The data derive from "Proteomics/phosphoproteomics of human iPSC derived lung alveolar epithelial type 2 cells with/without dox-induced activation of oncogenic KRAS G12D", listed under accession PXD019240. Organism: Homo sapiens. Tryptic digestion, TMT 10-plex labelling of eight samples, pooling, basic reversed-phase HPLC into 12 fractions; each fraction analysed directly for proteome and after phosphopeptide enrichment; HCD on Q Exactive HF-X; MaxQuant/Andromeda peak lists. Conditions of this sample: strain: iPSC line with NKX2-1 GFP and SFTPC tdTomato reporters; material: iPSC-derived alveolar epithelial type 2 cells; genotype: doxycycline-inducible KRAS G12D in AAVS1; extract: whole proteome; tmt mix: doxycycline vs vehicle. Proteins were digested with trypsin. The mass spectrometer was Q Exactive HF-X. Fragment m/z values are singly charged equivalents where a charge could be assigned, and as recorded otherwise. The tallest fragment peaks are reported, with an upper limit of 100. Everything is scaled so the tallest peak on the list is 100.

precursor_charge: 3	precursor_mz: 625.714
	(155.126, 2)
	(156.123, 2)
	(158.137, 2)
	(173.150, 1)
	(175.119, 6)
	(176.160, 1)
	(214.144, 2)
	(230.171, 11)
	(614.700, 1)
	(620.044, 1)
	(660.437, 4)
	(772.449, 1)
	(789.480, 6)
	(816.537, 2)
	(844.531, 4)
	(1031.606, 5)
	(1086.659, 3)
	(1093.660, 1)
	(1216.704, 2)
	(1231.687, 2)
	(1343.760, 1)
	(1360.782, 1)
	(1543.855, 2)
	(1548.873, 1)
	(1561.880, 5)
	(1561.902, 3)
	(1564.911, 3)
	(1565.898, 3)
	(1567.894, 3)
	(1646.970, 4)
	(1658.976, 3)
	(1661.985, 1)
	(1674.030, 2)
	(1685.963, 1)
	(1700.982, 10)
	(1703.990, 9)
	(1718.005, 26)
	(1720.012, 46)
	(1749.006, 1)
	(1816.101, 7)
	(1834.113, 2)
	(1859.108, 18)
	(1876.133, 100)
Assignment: [+229.1629]-GK[+229.1629]AELEEQK[+229.1629]R
Probability correct: 90%
Bonds covered: 6 of 9
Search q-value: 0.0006
Measured neutral mass: 1874.120 Da
Order not shown by the fragments: G1-K2, A3-E4, L5-E6
Assignments: 230.171 whole tag, 789.480 y4, 175.119 y1, 1031.606 y6, 844.531 b4, 660.437 y3, 1086.659 b6, 816.537 a4, 1231.687 y8, 772.449 y4-NH3, 620.044 precursor-NH3+++, 1343.760 b8